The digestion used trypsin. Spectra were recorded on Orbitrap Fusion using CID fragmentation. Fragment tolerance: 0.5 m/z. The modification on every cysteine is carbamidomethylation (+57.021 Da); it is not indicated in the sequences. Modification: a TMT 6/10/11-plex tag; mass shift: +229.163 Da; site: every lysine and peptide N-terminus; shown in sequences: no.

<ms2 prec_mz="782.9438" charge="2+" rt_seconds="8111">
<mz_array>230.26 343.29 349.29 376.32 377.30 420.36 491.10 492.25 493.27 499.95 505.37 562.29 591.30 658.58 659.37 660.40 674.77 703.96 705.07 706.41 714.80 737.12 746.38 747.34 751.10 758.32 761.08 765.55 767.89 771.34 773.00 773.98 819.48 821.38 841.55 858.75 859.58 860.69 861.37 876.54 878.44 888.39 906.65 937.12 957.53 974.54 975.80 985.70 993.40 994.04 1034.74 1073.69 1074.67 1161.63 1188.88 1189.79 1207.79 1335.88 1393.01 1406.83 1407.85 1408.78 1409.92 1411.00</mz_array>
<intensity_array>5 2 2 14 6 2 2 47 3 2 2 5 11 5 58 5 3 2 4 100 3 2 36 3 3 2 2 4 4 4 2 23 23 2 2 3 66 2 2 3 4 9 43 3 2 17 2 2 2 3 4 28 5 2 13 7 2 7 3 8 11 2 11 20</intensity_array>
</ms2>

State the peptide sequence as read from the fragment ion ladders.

Precursor m/z 782.9438 at 2+ works out to 1563.873 Da neutral mass.

y series, C-terminal end first, starting from the mass of water plus a proton (19.018):
y1 376.32: +357.30 = K(+229.16)
y2 562.29: +185.97 = W
y3 659.37: +97.08 = P
y4 746.38: +87.01 = S
y5 859.58: +113.20 = L/I
y6 974.54: +114.96 = D
y7 1073.69: +99.15 = V
y8 1188.88: +115.19 = D
Gap from the last y ion to MH+: 376.00 = F with the terminal +229.16

b ions: N-terminus first, starting mass one proton (1.007):
b1 377.30: +376.29 = F with the terminal +229.16
b2 492.25: +114.95 = D
b3 591.30: +99.05 = V
b4 706.41: +115.11 = D
b5 819.48: +113.07 = L/I
b6 906.65: +87.17 = S
Spacing between the final b ion and MH+ minus water: 640.22 = residues left unassigned

Match = FDVDLSPWK, mass (calc.) = 1563.870 Da. Telling L from I takes more than these masses.

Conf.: 99%
Peak assignments:
| m/z | ion |
|---|---|
| 349.29 | a1 |
| 376.32 | y1 |
| 377.30 | b1 |
| 492.25 | b2 |
| 493.27 | b2 13C |
| 562.29 | y2 |
| 591.30 | b3 |
| 659.37 | y3 |
| 660.40 | y3 13C |
| 706.41 | b4 |
| 746.38 | y4 |
| 747.34 | y4 13C |
| 773.98 | prec-H2O^2 |
| 819.48 | b5 |
| 841.55 | y5-H2O |
| 859.58 | y5 |
| 860.69 | y5 13C |
| 888.39 | b6-H2O |
| 906.65 | b6 |
| 957.53 | y6-NH3 |
| 974.54 | y6 |
| 1073.69 | y7 |
| 1074.67 | y7 13C |
| 1161.63 | a8 |
| 1188.88 | y8 |